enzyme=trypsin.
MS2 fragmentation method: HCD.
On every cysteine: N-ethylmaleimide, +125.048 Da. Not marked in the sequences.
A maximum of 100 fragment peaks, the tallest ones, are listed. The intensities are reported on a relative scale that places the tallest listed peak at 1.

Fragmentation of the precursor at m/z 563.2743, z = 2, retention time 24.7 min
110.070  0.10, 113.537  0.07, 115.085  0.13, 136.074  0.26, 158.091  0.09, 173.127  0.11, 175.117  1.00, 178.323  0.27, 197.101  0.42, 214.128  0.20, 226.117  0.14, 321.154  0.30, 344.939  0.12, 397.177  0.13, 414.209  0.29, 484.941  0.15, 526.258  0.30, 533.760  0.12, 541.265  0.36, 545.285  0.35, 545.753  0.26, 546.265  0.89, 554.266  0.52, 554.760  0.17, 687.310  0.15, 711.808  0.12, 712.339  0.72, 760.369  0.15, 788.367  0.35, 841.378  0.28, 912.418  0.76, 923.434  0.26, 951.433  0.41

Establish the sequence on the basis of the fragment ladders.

For precursor m/z 563.2743 and charge 2+: neutral mass 1124.534 Da.

y ions in order from the C-terminus, measured from water plus a proton (19.018):
y1 175.117: +156.099 = R
y(n) 526.258: +351.141 = a gap, left open
y(n) 712.339: +186.081 = W
y(n) 841.378: +129.039 = E
y(n) 912.418: +71.040 = A
End of the y ladder to MH+: 213.12 = tentatively G + R, or N + V, order unknown

Beginning at a proton (1.007), read the b ions from the N-terminus:
b2 214.128: +213.121 = tentatively G + R, or N + V, order unknown
b4 414.209: +200.081 = tentatively A + E, order unknown
b6 687.310: +273.101 = tentatively S + W, order unknown
b7 788.367: +101.057 = T
b8 951.433: +163.066 = Y
How far from the last b ion to MH+ minus water? 156.10 = R

Given the precursor mass, the b ion at 687.310 and the y ion at 526.258 break bonds that are 87.02 apart: S

Combined: <213.121>AEWSTYR. These steps give only the mass of each gap.

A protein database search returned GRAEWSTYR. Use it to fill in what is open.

213.121 = GR (calculated 213.123)
Whole peptide: calculated 1124.536 Da, measured 1124.534.

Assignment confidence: almost certain
Annotated peaks: y1 at 175.117 | y4 at 526.258 | y5 at 712.339 | y6 at 841.378 | y7 at 912.418 | b2 at 214.128 | b4 at 414.209 | b6 at 687.310 | b7 at 788.367 | b8 at 951.433 | y1-17 at 158.091 | y2-17 at 321.154 | b2-17 at 197.101 | b4-17 at 397.177 | a7 at 760.369 | a8 at 923.434 | precursor-18^2 at 554.266 | precursor-17^2 at 554.760 | Y immonium at 136.074